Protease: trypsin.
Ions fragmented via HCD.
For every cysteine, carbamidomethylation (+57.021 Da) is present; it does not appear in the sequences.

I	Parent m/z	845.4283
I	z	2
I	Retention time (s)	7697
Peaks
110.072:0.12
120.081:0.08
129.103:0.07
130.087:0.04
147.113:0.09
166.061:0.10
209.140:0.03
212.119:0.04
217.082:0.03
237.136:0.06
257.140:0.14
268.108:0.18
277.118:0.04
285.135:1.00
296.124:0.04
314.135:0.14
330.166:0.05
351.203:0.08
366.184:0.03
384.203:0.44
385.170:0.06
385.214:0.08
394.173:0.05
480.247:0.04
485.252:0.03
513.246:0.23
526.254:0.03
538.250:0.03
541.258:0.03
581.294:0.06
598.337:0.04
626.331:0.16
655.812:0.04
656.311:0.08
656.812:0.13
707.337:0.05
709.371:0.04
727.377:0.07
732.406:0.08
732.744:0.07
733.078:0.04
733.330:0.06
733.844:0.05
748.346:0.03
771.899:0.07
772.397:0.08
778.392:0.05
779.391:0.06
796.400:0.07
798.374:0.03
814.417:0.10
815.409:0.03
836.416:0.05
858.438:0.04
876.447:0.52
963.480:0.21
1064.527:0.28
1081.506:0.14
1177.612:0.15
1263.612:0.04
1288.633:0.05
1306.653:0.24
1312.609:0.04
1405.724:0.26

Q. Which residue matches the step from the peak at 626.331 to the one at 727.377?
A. The distance between the peaks is 101.046, which fits the residue mass of threonine (T), 101.048.

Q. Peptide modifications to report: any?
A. The answer is no.

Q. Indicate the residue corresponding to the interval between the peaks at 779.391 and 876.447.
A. The match is proline (P): gap 97.056, residue mass 97.053.

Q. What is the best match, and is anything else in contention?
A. FHVELTSPPTTEGFK
Assignment confidence: 0.99
Also possible: none

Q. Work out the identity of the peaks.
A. 110.072 [Imm-H] | 120.081 [Imm-F] | 129.103 [y(1)-H2O] | 130.087 [y(1)-NH3] | 147.113 [y(1)] | 209.140 [int. HV-CO] | 237.136 [int. HV] | 257.140 [a(2)] | 285.135 [b(2)] | 351.203 [y(3)] | 384.203 [b(3)] | 480.247 [y(4)] | 485.252 [a(4)] | 513.246 [b(4)] | 526.254 [int. PPTTE] | 581.294 [y(5)] | 598.337 [a(5)] | 626.331 [b(5)] | 709.371 [b(6)-H2O] | 727.377 [b(6)] | 771.899 [y(14)^2] | 772.397 [y(14)^2 M+1] | 779.391 [y(7)] | 796.400 [b(7)-H2O] | 814.417 [b(7)] | 836.416 [p-H2O^2] | 858.438 [y(8)-H2O] | 876.447 [y(8)] | 963.480 [y(9)] | 1064.527 [y(10)] | 1177.612 [y(11)] | 1288.633 [y(12)-H2O] | 1306.653 [y(12)] | 1405.724 [y(13)]